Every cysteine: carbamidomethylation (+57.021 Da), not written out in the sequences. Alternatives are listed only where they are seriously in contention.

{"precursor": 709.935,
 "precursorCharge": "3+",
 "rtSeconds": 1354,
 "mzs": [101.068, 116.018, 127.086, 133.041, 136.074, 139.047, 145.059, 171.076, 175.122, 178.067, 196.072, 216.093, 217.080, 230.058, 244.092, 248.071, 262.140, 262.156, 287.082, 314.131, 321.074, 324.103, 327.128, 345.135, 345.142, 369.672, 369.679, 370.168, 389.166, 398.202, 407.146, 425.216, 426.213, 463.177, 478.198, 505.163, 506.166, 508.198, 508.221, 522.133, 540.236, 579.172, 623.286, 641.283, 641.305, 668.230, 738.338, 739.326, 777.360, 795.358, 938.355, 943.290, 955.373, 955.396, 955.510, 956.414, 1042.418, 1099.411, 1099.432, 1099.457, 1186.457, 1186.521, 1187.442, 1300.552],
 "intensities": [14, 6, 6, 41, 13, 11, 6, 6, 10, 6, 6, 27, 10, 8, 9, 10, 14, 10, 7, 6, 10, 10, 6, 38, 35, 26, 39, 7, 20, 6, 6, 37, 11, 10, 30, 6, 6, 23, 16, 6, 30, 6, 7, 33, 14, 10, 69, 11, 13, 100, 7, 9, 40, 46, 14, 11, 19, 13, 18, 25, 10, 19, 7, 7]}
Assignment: TDQYCCNSGSCGPTDYSR
Conf.: probable
Calculated monoisotopic mass: 2126.7728 Da
Backbone bonds with an ion: 15 of 17
Peak annotations:
175.122: y1
262.156: y2
425.216: y3
540.236: y4
641.283: y5
738.338: y6
369.672: y6++
795.358: y7
955.396: y8
478.198: y8++
1042.418: y9
1099.457: y10
1186.457: y11
217.080: b2
345.142: b3
508.198: b4
668.230: b5
623.286: y5-H2O
777.360: y7-H2O
389.166: y7-H2O++
938.355: y8-NH3
327.128: b3-H2O
145.059: internal SG
216.093: internal DQ-CO
230.058: internal SC-H2O
244.092: internal DQ
248.071: internal SC
314.131: internal PTD
324.103: internal YC
522.133: internal CCNS
101.068: Imm-Q
133.041: Imm-C(cam)
136.074: Imm-Y
370.168: y6++ M+1
426.213: y3 M+1
956.414: y8 M+1
1187.442: y11 M+1

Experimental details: This one is from Vitis vinifera. Sample conditions: material: leaf apoplastic fluid; extract: apoplastic proteins, methanol/ammonium acetate precipitated, in-gel trypsin digest. Digested with trypsin. Mass spectrometer used: TripleTOF 6600.